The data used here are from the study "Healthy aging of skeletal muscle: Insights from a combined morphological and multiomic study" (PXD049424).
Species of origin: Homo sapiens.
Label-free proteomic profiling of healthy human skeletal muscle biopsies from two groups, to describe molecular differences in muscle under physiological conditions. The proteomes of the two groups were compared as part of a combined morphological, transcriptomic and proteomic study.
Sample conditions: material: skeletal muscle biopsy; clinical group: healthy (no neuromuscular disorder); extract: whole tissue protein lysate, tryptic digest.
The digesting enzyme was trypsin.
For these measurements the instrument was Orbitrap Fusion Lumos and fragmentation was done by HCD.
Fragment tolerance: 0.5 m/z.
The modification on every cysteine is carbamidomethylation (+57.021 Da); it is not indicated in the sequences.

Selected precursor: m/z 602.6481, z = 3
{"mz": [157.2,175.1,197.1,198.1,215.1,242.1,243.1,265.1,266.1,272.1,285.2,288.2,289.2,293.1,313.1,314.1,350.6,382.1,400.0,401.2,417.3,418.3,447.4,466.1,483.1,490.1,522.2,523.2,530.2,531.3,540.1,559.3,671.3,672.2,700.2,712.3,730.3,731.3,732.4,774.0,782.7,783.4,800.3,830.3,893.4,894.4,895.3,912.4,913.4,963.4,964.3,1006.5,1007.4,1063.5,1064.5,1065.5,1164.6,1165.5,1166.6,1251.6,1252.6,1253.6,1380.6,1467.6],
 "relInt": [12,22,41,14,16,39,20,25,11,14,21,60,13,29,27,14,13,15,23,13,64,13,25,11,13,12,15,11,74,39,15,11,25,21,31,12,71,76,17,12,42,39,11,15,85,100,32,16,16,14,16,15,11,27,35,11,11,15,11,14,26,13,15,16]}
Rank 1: no confident match